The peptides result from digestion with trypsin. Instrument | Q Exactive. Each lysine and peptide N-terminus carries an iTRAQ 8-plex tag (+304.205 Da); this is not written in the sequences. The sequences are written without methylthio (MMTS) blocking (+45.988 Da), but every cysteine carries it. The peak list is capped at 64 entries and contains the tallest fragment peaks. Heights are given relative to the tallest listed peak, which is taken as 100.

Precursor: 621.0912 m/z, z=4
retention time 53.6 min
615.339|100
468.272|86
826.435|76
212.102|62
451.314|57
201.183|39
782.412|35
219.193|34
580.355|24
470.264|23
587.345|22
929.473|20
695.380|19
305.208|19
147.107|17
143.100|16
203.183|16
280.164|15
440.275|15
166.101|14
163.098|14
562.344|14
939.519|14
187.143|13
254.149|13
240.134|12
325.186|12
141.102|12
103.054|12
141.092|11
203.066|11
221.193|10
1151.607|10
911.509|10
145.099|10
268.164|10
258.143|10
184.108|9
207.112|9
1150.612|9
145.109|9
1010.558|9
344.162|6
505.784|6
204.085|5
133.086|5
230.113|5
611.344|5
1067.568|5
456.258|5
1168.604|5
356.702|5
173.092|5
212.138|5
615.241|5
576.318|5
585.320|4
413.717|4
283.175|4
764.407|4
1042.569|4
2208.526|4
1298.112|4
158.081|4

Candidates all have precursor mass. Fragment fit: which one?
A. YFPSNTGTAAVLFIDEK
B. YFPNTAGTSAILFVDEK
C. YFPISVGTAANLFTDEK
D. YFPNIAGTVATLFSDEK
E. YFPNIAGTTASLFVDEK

The answer is D. Matches among the b and y ions: 5 for A, 6 for B, 5 for C, 12 for D and 9 for E.

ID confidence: 0.99
Interpreted peaks: 451.314 is y1, 580.355 is y2, 695.380 is y3, 782.412 is y4, 929.473 is y5, 1042.569 is y6, 468.272 is b1, 615.339 is b2, 826.435 is b4, 939.519 is b5, 1010.558 is b6, 1067.568 is b7, 1168.604 is b8, 562.344 is y2-H2O, 764.407 is y4-H2O, 1150.612 is b8-H2O, 1151.607 is b8-NH3, 440.275 is a1, 587.345 is a2, 173.092 is internal AT, 184.108 is internal PN-CO, 203.066 is internal SD, 212.102 is internal PN, 230.113 is internal AGT, 240.134 is internal GTV-H2O, 258.143 is internal GTV, 325.186 is internal PNI, 305.208 is intact tag